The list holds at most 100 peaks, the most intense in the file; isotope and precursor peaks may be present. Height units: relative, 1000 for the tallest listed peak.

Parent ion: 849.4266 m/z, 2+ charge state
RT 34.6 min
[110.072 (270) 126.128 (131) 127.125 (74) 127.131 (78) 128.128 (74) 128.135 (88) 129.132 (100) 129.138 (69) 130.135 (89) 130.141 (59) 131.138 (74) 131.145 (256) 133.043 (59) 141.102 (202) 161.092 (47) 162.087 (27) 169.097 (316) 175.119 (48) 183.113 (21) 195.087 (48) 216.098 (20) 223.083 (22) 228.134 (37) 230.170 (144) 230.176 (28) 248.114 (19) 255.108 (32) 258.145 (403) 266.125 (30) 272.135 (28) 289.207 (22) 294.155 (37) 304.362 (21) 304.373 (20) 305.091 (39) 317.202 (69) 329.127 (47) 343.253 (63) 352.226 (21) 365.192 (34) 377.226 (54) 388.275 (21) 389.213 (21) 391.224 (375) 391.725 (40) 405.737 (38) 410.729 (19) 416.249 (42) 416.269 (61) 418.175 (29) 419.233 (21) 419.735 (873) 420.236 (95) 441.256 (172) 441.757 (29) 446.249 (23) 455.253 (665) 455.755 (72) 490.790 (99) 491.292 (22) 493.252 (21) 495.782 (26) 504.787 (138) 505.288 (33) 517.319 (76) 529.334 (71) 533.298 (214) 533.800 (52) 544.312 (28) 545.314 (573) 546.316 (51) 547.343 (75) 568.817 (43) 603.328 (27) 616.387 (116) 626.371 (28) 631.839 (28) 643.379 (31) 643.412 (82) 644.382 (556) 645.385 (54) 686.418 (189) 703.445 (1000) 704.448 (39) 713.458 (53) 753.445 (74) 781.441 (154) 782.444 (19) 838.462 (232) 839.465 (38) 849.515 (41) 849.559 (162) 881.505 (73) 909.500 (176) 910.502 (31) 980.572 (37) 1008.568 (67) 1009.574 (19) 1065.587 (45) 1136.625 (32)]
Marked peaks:
- y2 +AA, 161.09
- y3 +P, 258.15
- y4 +C[+57.0215], 418.18
- b1 +[+229.1629]-S, 317.20
- b2 +V, 416.27
- b3 +E, 545.31
- b4 +V, 644.38
- b5 +H, 781.44
- b6 +G, 838.46
- b7 +A, 909.50
- b8 +V, 1008.57
- b8²⁺, 504.79
- b9 +G, 1065.59
- b9²⁺, 533.30
- b10 +A, 1136.63
- b10²⁺, 568.82
- b4-H2O, 626.37
- b8-H2O²⁺, 495.78
- b11-H2O²⁺, 603.33
- b12-H2O²⁺, 631.84
- a1, 289.21
- a2, 388.28
- a3, 517.32
- a4, 616.39
- a5, 753.45
- a7, 881.51
- a8, 980.57
- int(GAS), 216.10
- int(GAV), 228.13
- int(HGA), 266.13
- int(VHG), 294.16
- int(SGC[+57.0215]), 305.09
- int(C[+57.0215]PA), 329.13
- int(VHGA), 365.19
- imm. H, 110.07
- imm. C(cam), 133.04
- tag ion, 230.17
- reporter ion, 126.13
- reporter ion, 127.13
- reporter ion, 127.13
- reporter ion, 128.13
- reporter ion, 128.14
- reporter ion, 129.13
- reporter ion, 129.14
- reporter ion, 130.14
- reporter ion, 130.14
- reporter ion, 131.14
- reporter ion, 131.15
- b8²⁺ 13C, 505.29
- b9²⁺ 13C, 533.80
- b3 13C, 546.32
- b4 13C, 645.39
- b5 13C, 782.44
- b6 13C, 839.47
- b7 13C, 910.50
- b8 13C, 1009.57
Candidates, best first: {"[+229.1629]-SVEVHGAVGASGC[+57.0215]PAA": 0.99}
Molecular formula: C68[13C]4H117N20[15N]O24S
Mass error: -1.1 ppm
Matched intensity: 51%
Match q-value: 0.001
Protein's organism: Homo sapiens
Neutral mass: 1696.839 Da
Stretches of unproven order: S11-G12

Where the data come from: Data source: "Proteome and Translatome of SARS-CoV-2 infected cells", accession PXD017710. The sample originates from Homo sapiens. Methanol/chloroform precipitation, urea lysis, LysC/trypsin digestion, C18 SepPak desalting, TMT labelling, pooling, high-pH reversed-phase fractionation (8 fractions); Q Exactive HF. Sample details: run type: fraction series; material: cells; fraction: 7. Digest: trypsin. Data were collected with HCD fragmentation on Q Exactive HF.